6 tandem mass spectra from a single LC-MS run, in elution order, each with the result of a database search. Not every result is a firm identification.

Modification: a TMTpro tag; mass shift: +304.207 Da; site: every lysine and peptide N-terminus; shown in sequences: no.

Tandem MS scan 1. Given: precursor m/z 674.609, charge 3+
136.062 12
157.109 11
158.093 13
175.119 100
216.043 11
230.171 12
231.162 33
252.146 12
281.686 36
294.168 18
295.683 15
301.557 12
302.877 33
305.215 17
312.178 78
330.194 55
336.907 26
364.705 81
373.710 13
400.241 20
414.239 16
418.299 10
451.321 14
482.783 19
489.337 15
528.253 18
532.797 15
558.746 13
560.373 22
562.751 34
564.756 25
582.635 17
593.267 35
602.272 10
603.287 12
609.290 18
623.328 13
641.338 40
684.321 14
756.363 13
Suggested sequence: RES(ph)S(ph)VY(ph)DISEHR [more likely than not, 65%]; RES(ph)SVY(ph)DIS(ph)EHR [less likely, 30%]
The doubt is over which residue is modified.
Matched peaks for the first candidate: 175.119 is y1 | 312.178 is y2 | 330.194 is b3-H3PO4++ | 641.338 is y5 | 231.162 is b1++ | 528.253 is y4 | 294.168 is y2-H2O | 305.215 is tag ion | 295.683 is b2++ | 623.328 is y5-H2O | 158.093 is y1-NH3 | 756.363 is y6 | 216.043 is imm. Y(ph) | 157.109 is y1-H2O

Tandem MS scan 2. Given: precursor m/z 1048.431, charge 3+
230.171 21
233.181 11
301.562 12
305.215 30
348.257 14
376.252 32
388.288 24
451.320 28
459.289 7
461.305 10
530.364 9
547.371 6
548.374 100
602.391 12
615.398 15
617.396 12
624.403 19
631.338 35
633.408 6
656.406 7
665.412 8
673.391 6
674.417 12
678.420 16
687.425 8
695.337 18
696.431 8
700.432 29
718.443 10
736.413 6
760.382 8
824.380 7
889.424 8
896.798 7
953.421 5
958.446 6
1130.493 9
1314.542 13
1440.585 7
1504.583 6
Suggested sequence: AM(ox)GDEES(ph)GDS(ph)DGS(ph)PKTS(ph)PK [highly likely, 95%]
Matched peaks: 548.374 is y2 | 631.338 is b4-CH4SO | 376.252 is b1 | 305.215 is tag ion | 451.320 is y1 | 624.403 is y6-H3PO4++ | 695.337 is b4 | 348.257 is a1 | 617.396 is y3-H3PO4 | 718.443 is y4-H3PO4 | 530.364 is y2-H2O | 889.424 is b6-CH4SO | 760.382 is b5-CH4SO | 459.289 is b2-CH4SO | 824.380 is b5 | 736.413 is y8-H3PO4++ | 673.391 is y6++ | 953.421 is b6

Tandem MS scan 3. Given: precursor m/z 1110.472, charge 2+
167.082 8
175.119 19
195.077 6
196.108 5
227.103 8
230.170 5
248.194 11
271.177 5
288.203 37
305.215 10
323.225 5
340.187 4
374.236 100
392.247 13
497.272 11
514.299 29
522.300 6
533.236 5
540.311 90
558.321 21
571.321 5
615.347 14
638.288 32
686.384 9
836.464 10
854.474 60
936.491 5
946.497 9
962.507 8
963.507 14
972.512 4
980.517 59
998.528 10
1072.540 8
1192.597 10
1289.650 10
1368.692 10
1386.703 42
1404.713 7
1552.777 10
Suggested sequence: no peptide assigned

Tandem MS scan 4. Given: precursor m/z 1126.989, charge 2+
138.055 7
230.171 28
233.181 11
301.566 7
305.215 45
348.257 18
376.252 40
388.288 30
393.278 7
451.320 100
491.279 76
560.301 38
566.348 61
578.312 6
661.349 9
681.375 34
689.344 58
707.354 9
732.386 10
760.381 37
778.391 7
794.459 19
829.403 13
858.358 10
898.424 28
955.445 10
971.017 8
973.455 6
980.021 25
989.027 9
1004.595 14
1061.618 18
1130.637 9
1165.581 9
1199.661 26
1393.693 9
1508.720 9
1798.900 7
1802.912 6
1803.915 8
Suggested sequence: ADS(ph)EAS(ph)S(ph)GPLLDDK [about even, 60%]
Matched peaks: 451.320 is y1 | 491.279 is b2 | 566.348 is y2 | 689.344 is b4-H3PO4 | 305.215 is tag ion | 376.252 is b1 | 560.301 is b3-H3PO4 | 760.381 is b5-H3PO4 | 681.375 is y3 | 794.459 is y4 | 348.257 is a1 | 1061.618 is y7 | 1004.595 is y6 | 858.358 is b5 | 1130.637 is y8-H3PO4

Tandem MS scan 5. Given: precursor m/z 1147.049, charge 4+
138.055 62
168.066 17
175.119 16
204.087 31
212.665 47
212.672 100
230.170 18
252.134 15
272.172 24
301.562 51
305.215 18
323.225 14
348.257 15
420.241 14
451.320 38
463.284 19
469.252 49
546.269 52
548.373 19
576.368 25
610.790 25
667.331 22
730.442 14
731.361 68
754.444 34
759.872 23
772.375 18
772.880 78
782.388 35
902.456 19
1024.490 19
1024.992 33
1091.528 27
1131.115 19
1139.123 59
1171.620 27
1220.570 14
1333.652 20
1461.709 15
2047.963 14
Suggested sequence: DRPSESDELQTIQEDPTAAS(ph)GGLDVM(ox)ASQKRPS(ph)QR selected as M+1 [less likely, 35%]; DRPSESDELQTIQEDPTAASGGLDVM(ox)AS(ph)QKRPS(ph)QR selected as M+1 [less likely, 30%]; DRPSESDELQTIQEDPT(ph)AASGGLDVM(ox)ASQKRPS(ph)QR selected as M+1 [less likely, 20%]
The doubt is over which residue is modified.
Matched peaks for the first candidate: 772.880 is b11-H2O++ | 731.361 is b10++ | 546.269 is b7++ | 469.252 is y4-H3PO4 | 1024.992 is b15++ 13C | 1091.528 is b7 | 610.790 is b8++ | 667.331 is b9++ | 1333.652 is b9 | 902.456 is b13++ | 1024.490 is b15++ | 305.215 is tag ion | 175.119 is y1 | 1461.709 is b10 | 1220.570 is b8 | 420.241 is b1 | 2047.963 is b15

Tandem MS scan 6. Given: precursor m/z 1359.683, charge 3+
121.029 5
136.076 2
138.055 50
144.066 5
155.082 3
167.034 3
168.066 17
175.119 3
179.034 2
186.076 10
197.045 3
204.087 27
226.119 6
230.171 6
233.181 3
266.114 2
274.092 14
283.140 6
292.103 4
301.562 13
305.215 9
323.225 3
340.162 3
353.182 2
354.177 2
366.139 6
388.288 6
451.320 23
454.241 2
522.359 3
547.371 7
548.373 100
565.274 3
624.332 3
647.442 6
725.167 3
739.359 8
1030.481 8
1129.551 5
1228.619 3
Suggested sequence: FGDDYQVVT(ph)TSSSGSGLQPQGPGQGPQQQLVPK selected as M+1 [less likely, 15%]; FGDDYQVVTTS(ph)SSGSGLQPQGPGQGPQQQLVPK selected as M+1 [less likely, 15%]; FGDDYQVVTTSSSGS(ph)GLQPQGPGQGPQQQLVPK selected as M+1 [less likely, 15%]; FGDDYQVVTTSS(ph)SGSGLQPQGPGQGPQQQLVPK selected as M+1 [less likely, 15%]
The doubt is over which residue is modified.
Matched peaks for the first candidate: 548.373 is y2 | 451.320 is y1 | 305.215 is tag ion | 739.359 is b4 | 1030.481 is b6 | 226.119 is internal QP | 647.442 is y3 | 283.140 is internal PQG | 1129.551 is b7 | 340.162 is internal QGPG | 155.082 is internal GP | 624.332 is b3 | 1228.619 is b8 | 565.274 is internal PQGPGQ | 136.076 is imm. Y | 354.177 is internal QPQ

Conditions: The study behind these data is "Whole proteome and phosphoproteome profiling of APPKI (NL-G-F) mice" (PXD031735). Organism of origin: Mus musculus. The sample: material: brain. The protease here was trypsin. The measurements used Q Exactive HF as the mass spectrometer and HCD for fragmentation.